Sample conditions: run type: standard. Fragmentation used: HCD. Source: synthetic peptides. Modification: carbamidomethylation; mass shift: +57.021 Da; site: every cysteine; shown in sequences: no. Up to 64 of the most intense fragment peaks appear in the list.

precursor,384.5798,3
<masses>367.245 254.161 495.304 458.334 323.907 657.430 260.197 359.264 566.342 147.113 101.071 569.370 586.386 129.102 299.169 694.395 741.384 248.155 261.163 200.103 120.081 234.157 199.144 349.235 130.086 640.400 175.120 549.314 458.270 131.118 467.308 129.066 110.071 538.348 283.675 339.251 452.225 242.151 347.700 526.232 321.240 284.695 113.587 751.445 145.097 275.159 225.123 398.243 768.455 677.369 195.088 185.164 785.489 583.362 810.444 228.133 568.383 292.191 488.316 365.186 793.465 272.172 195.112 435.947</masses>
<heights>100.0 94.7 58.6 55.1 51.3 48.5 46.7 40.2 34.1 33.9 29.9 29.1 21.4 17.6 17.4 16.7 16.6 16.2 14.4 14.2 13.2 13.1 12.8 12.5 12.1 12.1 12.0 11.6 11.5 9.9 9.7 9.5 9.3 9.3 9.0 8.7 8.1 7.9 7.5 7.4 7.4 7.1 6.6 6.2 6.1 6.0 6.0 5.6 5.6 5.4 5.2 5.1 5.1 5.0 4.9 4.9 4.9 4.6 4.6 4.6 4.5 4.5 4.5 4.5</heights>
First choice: RPLQAQVVLK, probability 0.99
Modified residues: none
Formula: C52H94N16O13
Matched intensity: 77%
Residues the ladder does not order: R1-P2
Fragment assignments: b(3) = 367.245, b(2) = 254.161, b(4) = 495.304, y(4) = 458.334, y(6) = 657.430, y(2) = 260.197, y(3) = 359.264, b(5) = 566.342, y(1) = 147.113, imm. Q = 101.071, y(5)-17 = 569.370, y(5) = 586.386, y(1)-18 = 129.102, internal AQV = 299.169, b(6) = 694.395, b(4)^2 = 248.155, internal QA = 200.103, internal VV = 199.144, b(3)-18 = 349.235, y(1)-17 = 130.086, y(6)-17 = 640.400, b(3)-18^2 = 175.120, b(5)-17 = 549.314, a(4) = 467.308, a(5) = 538.348, b(5)^2 = 283.675, a(3) = 339.251, internal LQ = 242.151, b(6)^2 = 347.700, b(5)-17^2 = 275.159, internal AQVV = 398.243, y(7)-17 = 768.455, b(6)-17 = 677.369, y(7) = 785.489, internal QV = 228.133, b(7) = 793.465